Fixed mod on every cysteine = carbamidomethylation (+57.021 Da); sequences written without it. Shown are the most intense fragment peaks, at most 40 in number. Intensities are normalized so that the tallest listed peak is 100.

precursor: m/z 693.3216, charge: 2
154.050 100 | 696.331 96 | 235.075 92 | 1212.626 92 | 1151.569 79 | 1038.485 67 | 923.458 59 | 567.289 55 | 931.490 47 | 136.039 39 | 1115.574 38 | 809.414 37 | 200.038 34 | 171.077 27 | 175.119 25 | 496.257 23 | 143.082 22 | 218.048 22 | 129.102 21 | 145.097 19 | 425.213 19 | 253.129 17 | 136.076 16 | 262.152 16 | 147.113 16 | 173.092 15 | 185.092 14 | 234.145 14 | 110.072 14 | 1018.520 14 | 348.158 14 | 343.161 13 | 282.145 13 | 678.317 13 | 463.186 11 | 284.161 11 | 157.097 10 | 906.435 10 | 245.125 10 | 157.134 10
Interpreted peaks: 175.119 = y1 | 262.152 = y2 | 425.213 = y3 | 496.257 = y4 | 567.289 = y5 | 696.331 = y6 | 809.414 = y7 | 923.458 = y8 | 1038.485 = y9 | 1151.569 = y10 | 235.075 = b2 | 348.158 = b3 | 463.186 = b4 | 245.125 = y2-NH3 | 678.317 = y6-H2O | 906.435 = y8-NH3 | 171.077 = b2-CH4SO | 284.161 = b3-CH4SO | 143.082 = internal AA | 343.161 = internal LDN | 136.076 = immonium Y
Shortlist:
1. SM[Oxidation]LDNIEAAYSR (99%)
Calculated mass: 1384.6293 Da
Precursor mass error: -0.5 ppm
Share of listed intensity explained: 57%
Cleavages seen: 10 of 11
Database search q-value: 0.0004

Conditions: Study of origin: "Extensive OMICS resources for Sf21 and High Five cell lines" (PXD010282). Species in the dataset: Spodoptera frugiperda and Trichoplusia ni. Sample conditions: strain: Sf21; material: cells; extract: tryptic peptides, high pH reversed-phase prefractionated; method: MaxQuant Andromeda peak list, HCD FTMS. Proteins were proteolysed with trypsin. Multiply charged fragments may be listed at their singly charged m/z, since the data were charge-deconvoluted.